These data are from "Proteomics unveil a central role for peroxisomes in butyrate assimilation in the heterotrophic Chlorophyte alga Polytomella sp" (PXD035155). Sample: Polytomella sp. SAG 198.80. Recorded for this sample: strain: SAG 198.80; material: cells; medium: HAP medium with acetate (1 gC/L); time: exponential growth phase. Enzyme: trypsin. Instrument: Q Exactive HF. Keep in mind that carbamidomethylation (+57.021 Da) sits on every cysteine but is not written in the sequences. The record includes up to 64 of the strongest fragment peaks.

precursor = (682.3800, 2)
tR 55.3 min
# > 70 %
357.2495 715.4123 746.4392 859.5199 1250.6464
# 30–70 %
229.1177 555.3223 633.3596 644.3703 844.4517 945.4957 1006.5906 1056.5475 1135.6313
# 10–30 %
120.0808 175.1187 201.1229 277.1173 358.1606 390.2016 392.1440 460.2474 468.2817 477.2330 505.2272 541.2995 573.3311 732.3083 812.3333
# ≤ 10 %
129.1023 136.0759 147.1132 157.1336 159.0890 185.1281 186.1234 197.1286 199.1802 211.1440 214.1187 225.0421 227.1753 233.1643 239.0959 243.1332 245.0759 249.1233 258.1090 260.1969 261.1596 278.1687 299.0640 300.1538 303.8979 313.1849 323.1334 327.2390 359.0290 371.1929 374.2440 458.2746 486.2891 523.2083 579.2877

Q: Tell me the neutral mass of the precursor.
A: (m/z − 1.00728) × 2 = 1362.745 Da.

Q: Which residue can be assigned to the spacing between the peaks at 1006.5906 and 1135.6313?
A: The gap amounts to 129.0407; the matching residue is glutamate (E) at residue mass 129.0426.

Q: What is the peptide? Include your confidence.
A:
1) IDEFIIFEPLK	0.99

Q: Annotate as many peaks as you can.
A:
| m/z | ion |
|---|---|
| 120.08 | imm F |
| 129.10 | y1-H2O |
| 147.11 | y1 |
| 199.18 | int(II-CO) |
| 201.12 | a2 |
| 211.14 | int(PL) |
| 227.18 | int(II) |
| 229.12 | b2 |
| 233.16 | int(FI-CO) |
| 245.08 | int(DE) |
| 249.12 | int(EF-CO) |
| 260.20 | y2 |
| 261.16 | int(FI) |
| 277.12 | int(EF) |
| 357.25 | y3 |
| 358.16 | b3 |
| 374.24 | int(FII) |
| 390.20 | int(EFI) |
| 392.14 | int(DEF) |
| 468.28 | y4-H2O |
| 477.23 | a4 |
| 486.29 | y4 |
| 505.23 | b4 |
| 633.36 | y5 |
| 746.44 | y6 |
| 859.52 | y7 |
| 1006.59 | y8 |
| 1135.63 | y9 |
| 1250.65 | y10 |

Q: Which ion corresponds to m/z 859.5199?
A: That's y7 at m/z 859.5199, in other words the last 7 residues (IIFEPLK), charge 1+.

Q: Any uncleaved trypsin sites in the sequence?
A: There are none.

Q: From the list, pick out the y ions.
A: y1, y2, y3, y4, y5, y6, y7, y8, y9 and y10.

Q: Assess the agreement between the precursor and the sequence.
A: The theoretical value, m/z 682.3790, yields a relative error of +1.4 ppm.